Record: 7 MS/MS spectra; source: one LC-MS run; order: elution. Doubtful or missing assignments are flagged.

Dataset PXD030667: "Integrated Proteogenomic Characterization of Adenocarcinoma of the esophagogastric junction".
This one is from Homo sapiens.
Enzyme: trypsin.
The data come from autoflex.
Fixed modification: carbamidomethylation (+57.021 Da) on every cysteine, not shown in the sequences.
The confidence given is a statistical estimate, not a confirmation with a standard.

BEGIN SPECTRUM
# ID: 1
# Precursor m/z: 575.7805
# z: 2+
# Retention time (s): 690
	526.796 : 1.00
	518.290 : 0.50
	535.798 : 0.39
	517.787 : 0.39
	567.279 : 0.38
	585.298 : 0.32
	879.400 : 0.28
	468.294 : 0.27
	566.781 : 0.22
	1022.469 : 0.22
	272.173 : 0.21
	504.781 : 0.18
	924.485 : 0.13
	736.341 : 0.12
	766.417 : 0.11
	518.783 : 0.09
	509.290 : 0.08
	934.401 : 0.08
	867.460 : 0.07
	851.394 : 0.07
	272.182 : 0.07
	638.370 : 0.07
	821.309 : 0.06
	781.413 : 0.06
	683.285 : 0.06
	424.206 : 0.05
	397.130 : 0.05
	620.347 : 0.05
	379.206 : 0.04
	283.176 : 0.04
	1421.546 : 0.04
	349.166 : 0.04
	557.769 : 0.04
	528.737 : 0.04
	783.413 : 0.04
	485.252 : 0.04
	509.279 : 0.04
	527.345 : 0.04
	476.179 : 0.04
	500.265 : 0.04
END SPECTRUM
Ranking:
* KGTQTS[Phospho]PVPR: 80%
* KGTQT[Phospho]SPVPR: 15%
Precursor neutral mass: 1149.546 Da
Labelled peaks, taking the likeliest candidate: precursor-H3PO4++ (526.796), b6-H3PO4+ (585.298), b8+ (879.400), y4+ (468.294), precursor-H2O++ (566.781), y9+ (1022.469), y2+ (272.173), y9-H3PO4+ (924.485), y6+ (736.341), y7-H3PO4+ (766.417), y6-H3PO4+ (638.370), b6+ (683.285)

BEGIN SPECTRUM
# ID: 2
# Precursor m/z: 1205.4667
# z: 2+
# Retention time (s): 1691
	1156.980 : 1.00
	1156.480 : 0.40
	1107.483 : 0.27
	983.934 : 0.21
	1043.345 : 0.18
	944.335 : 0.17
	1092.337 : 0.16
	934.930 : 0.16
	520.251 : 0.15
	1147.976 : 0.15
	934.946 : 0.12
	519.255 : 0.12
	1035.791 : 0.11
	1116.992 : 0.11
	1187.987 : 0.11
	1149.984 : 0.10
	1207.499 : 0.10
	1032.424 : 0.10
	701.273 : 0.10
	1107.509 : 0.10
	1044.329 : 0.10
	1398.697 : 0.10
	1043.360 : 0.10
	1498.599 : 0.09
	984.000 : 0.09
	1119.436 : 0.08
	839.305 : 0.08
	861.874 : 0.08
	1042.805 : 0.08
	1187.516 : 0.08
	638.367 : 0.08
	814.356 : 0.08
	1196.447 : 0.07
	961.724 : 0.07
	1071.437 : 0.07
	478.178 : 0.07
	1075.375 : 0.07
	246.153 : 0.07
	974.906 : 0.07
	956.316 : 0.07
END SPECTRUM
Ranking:
* SSGDPEQIKEDS[Phospho]LS[Phospho]EESADAR: 65%
* SSGDPEQIKEDS[Phospho]LSEES[Phospho]ADAR: 20%
Precursor neutral mass: 2408.919 Da
Labelled peaks, taking the likeliest candidate: precursor-H3PO4++ 13C (1156.980), precursor-H3PO4++ (1156.480), y8+ (944.335), y5+ (519.255), y17++ (1032.424), b7+ (701.273), y13-H3PO4+ (1498.599), b8+ (814.356), precursor-H2O++ (1196.447), y2+ (246.153)

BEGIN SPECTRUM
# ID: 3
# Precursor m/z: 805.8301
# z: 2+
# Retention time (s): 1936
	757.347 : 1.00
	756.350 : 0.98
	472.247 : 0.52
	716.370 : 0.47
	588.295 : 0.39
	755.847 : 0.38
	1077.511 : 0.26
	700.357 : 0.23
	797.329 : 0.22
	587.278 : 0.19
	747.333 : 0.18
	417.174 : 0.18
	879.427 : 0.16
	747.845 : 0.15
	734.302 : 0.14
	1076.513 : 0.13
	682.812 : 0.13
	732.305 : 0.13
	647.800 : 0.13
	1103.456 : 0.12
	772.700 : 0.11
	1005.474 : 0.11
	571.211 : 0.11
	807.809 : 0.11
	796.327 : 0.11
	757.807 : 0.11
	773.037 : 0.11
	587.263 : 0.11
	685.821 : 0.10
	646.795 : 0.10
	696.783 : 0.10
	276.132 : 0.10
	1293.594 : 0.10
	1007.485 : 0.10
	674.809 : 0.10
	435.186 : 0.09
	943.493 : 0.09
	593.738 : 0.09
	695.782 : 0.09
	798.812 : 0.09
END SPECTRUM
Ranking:
* SGGGAGS[Phospho]NGSVLDPAER: 55%
* SGGGAGSNGS[Phospho]VLDPAER: 25%
* S[Phospho]GGGAGSNGSVLDPAER: 10%
Precursor neutral mass: 1609.646 Da
Labelled peaks, taking the likeliest candidate: y4+ (472.247), y6+ (700.357), precursor-NH3++ (797.329), y5+ (587.278), y14-NH3++ (696.783), y9+ (943.493)

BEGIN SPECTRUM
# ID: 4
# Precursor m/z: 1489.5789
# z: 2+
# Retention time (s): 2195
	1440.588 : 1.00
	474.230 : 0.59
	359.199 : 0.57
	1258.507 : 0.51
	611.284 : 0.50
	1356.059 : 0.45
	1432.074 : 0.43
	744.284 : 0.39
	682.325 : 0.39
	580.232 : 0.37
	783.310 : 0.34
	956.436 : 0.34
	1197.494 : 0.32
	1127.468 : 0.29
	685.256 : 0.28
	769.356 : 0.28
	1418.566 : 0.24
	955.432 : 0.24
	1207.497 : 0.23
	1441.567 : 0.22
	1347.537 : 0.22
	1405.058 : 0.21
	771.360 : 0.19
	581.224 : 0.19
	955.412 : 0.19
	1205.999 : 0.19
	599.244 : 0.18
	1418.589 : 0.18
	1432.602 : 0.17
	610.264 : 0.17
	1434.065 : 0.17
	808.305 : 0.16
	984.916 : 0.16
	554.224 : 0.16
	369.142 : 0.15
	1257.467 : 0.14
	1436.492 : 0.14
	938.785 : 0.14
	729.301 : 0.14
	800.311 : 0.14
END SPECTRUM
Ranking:
* TS[Phospho]PSDGAMANYESTEVMGDGESAHDSPR: 60%
* TSPS[Phospho]DGAMANYESTEVMGDGESAHDSPR: 15%
* T[Phospho]SPSDGAMANYESTEVMGDGESAHDSPR: 10%
Precursor neutral mass: 2977.143 Da
Labelled peaks, taking the likeliest candidate: precursor-H3PO4++ (1440.588), y4+ (474.230), y3+ (359.199), y12+ (1258.507), y5+ (611.284), y6+ (682.325), y23-NH3++ (1197.494), y11+ (1127.468), y7+ (769.356), y23++ (1205.999)

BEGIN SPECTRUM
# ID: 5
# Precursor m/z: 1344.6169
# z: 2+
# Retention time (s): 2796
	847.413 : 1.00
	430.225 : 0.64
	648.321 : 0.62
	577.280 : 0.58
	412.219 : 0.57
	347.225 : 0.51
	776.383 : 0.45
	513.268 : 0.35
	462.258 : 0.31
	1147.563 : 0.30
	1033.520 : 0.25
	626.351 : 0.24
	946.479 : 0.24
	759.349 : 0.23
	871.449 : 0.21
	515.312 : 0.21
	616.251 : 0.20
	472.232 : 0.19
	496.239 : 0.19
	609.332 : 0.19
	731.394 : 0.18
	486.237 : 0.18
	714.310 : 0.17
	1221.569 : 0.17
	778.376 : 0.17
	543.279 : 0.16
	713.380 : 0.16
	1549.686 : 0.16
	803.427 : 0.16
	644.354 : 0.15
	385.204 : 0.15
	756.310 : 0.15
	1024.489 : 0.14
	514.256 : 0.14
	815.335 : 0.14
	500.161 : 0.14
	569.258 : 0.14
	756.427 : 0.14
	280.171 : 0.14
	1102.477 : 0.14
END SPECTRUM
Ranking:
* IQTSLTSAS[Phospho]LGSADENSVAQADDSLK: 75%
* IQTSLTSASLGS[Phospho]ADENSVAQADDSLK: 20%
Precursor neutral mass: 2687.219 Da
Labelled peaks, taking the likeliest candidate: y8+ (847.413), b4+ (430.225), y6+ (648.321), y5+ (577.280), b4-H2O+ (412.219), y3+ (347.225), y7+ (776.383), y4+ (462.258), y11+ (1147.563), y10+ (1033.520), b6-H2O+ (626.351), y9+ (946.479), y7-NH3+ (759.349), b9-H3PO4+ (871.449), b7+ (731.394), b7-H2O+ (713.380), y15+ (1549.686), b6+ (644.354), y21-H3PO4++ (1024.489)

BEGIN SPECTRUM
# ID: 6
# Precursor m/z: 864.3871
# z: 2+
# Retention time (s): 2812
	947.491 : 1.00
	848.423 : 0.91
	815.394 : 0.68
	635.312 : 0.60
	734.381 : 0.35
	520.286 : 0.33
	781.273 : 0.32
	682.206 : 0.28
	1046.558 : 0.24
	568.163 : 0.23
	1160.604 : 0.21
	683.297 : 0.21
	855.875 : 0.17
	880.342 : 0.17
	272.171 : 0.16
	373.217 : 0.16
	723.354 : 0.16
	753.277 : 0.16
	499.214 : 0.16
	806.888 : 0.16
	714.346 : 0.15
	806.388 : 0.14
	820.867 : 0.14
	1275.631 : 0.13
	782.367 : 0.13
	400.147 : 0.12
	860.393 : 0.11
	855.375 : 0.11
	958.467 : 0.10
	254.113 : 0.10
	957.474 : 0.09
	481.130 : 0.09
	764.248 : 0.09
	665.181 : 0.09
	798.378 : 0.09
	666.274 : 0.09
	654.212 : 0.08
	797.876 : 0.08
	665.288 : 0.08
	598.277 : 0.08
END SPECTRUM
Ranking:
* SPS[Phospho]TDNVVNVDFTPR: 75%
* SPST[Phospho]DNVVNVDFTPR: 15%
* S[Phospho]PSTDNVVNVDFTPR: 10%
Precursor neutral mass: 1726.760 Da
Labelled peaks, taking the likeliest candidate: y8+ (947.491), y7+ (848.423), precursor-H3PO4++ (815.394), y5+ (635.312), y6+ (734.381), y4+ (520.286), b7+ (781.273), b6+ (682.206), y9+ (1046.558), b5+ (568.163), y10+ (1160.604), b7-H3PO4+ (683.297), precursor-NH3++ (855.875), b8+ (880.342), y2+ (272.171), y3+ (373.217), y13-H3PO4++ (723.354), a7+ (753.277), y14++ (820.867), y11+ (1275.631), b8-H3PO4+ (782.367), precursor-H2O++ (855.375), b3-H3PO4+ (254.113), int. PS[Phospho]TD (481.130), b7-NH3+ (764.248), b6-NH3+ (665.181), a6+ (654.212)

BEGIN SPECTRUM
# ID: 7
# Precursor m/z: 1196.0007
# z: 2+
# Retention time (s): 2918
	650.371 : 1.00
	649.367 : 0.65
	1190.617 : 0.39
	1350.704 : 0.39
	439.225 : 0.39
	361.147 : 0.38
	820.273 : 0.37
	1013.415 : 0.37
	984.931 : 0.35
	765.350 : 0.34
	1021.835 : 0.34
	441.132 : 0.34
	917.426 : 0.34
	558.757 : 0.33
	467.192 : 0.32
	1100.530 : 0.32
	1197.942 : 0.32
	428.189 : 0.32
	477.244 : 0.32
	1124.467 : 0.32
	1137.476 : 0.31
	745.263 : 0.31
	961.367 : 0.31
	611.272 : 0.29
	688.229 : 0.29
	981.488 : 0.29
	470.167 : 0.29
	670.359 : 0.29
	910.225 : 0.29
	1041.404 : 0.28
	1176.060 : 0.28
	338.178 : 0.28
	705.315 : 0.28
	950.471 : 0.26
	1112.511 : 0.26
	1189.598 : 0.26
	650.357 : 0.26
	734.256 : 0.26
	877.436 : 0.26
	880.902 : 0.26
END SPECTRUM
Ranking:
* GSFSDGGDGPTGS[Phospho]PGDTGIPLTYR: 35%
* GSFSDGGDGPTGSPGDT[Phospho]GIPLTYR: 20%
Precursor neutral mass: 2389.987 Da
Labelled peaks, taking the likeliest candidate: y5+ (649.367), y3+ (439.225), b4-H2O+ (361.147), y2+ (338.178), y11+ (1189.598)